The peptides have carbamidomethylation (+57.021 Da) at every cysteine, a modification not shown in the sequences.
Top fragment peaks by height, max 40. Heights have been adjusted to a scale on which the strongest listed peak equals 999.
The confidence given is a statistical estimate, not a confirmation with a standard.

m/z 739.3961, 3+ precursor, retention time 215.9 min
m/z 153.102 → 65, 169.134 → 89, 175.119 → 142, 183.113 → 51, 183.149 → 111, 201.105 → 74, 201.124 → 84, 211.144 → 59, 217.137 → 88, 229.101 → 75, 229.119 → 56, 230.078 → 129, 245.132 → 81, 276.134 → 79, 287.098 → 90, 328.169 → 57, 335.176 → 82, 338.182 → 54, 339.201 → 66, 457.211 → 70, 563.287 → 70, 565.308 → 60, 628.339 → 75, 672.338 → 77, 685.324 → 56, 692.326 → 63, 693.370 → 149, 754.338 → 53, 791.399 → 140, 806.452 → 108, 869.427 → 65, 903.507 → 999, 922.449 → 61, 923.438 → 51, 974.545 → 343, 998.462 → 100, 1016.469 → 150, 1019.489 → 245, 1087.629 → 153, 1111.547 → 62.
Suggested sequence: LMQADLGGTEILAPLQNIYR
Assignment confidence: near certain, 99%
Modifications: none
Calculated monoisotopic mass: 2215.1671 Da
Cleavages seen: 11 of 19
Protein: von Willebrand factor A domain-containing protein 5A (VWA5A, O00534)
Position in protein: 359-378
Stretches of unproven order: L1-M2, Q3-L6, G7-E10, N17-I18
Annotated peaks:
m/z 153.102 → 65 (?), 169.134 → 89 (?), 175.119 → 142 (y1), 183.113 → 51 (?), 183.149 → 111 (internal-PL-CO), 201.105 → 74 (?), 201.124 → 84 (internal-DL-CO), 211.144 → 59 (internal-PL), 217.137 → 88 (a2), 229.101 → 75 (?), 229.119 → 56 (internal-DL), 230.078 → 129 (?), 245.132 → 81 (b2), 276.134 → 79 (?), 287.098 → 90 (?), 328.169 → 57 (?), 335.176 → 82 (?), 338.182 → 54 (y2), 339.201 → 66 (internal-PLQ), 457.211 → 70 (?), 563.287 → 70 (?), 565.308 → 60 (y4), 628.339 → 75 (?), 672.338 → 77 (b6), 685.324 → 56 (?), 692.326 → 63 (?), 693.370 → 149 (y5), 754.338 → 53 (?), 791.399 → 140 (?), 806.452 → 108 (y6), 869.427 → 65 (?), 903.507 → 999 (y7), 922.449 → 61 (?), 923.438 → 51 (?), 974.545 → 343 (y8), 998.462 → 100 (b10-H2O), 1016.469 → 150 (b10), 1019.489 → 245 (?), 1087.629 → 153 (y9), 1111.547 → 62 (b11-H2O).

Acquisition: This one is from Homo sapiens. Experimental condition: material: colon mucosa biopsy (sigmoid); clinical group: healthy control; method: nanoLC C18, Q Exactive Plus, positive DDA, label-free. The digestion used trypsin. Spectra were acquired by HCD fragmentation.